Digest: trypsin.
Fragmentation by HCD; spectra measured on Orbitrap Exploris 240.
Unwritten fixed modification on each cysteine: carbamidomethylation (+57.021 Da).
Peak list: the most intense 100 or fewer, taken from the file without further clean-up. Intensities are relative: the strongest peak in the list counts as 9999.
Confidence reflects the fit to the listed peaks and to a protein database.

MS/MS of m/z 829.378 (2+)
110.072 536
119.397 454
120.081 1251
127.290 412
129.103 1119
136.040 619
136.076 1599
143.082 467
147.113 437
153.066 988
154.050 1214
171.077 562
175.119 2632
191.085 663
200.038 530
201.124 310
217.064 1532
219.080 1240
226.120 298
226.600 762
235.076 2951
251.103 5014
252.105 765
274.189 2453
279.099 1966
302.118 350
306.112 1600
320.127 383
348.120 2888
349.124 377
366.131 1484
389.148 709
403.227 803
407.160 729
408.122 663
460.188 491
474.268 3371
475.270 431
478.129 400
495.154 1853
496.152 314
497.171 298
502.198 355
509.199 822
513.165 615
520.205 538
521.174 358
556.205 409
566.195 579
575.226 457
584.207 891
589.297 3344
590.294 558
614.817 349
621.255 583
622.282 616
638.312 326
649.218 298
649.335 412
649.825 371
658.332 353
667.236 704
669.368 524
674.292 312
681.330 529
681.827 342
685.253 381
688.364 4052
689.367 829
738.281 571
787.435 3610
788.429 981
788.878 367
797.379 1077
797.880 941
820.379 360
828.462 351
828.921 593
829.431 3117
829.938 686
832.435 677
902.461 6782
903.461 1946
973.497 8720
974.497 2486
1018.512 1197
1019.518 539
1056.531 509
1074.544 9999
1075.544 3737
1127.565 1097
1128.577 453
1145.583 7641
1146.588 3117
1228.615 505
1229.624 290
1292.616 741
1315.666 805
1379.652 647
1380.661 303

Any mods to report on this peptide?
Yes - oxidation on M4.

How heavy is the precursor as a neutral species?
Neutral mass = 2 × (m/z − 1.00728) = 1656.741 Da.

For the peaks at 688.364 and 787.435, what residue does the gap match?
For a gap of 99.071, the match is valine (V), with residue mass 99.068.

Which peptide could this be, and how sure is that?
DYSM(+15.99)ATADVVDAEVR, high, 99%

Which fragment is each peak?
{"136.076": "Imm-Y", "175.119": "y1", "191.085": "internal M(+15.99)A-CO", "217.064": "internal SM(+15.99)-H2O", "219.080": "internal M(+15.99)A", "235.076": "internal SM(+15.99)", "251.103": "a2", "252.105": "a2 iso1", "274.189": "y2", "279.099": "b2", "302.118": "internal M(+15.99)AT-H2O", "306.112": "internal SM(+15.99)A", "320.127": "internal M(+15.99)AT", "348.120": "b3-H2O", "349.124": "b3-H2O iso1", "366.131": "b3", "403.227": "y3", "407.160": "internal SM(+15.99)AT", "474.268": "y4", "475.270": "y4 iso1", "495.154": "b4-H2O", "513.165": "b4", "520.205": "b5-CH4SO", "556.205": "a5", "566.195": "b5-H2O", "584.207": "b5", "589.297": "y5", "621.255": "b6-CH4SO", "667.236": "b6-H2O", "681.330": "y13-H2O++", "681.827": "y13-H2O++ iso1", "685.253": "b6", "688.364": "y6", "689.367": "y6 iso1", "738.281": "b7-H2O", "787.435": "y7", "797.379": "p-CH4SO++", "797.880": "p-CH4SO++ iso1", "902.461": "y8", "903.461": "y8 iso1", "973.497": "y9", "974.497": "y9 iso1", "1056.531": "y10-H2O", "1074.544": "y10", "1075.544": "y10 iso1", "1127.565": "y11-H2O", "1128.577": "y11-H2O iso1", "1145.583": "y11", "1146.588": "y11 iso1", "1228.615": "y12-CH4SO", "1229.624": "y12-CH4SO iso1", "1292.616": "y12", "1379.652": "y13", "1380.661": "y13 iso1"}

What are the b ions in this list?
b2, b3, b4, b5 and b6.

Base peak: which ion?
It is y10 at m/z 1074.544: the last 10 residues (TADVVDAEVR), charge 1+.

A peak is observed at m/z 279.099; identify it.
Assignment for m/z 279.099: b2, i.e. the first 2 residues (DY), charge 1+.

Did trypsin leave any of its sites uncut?
No.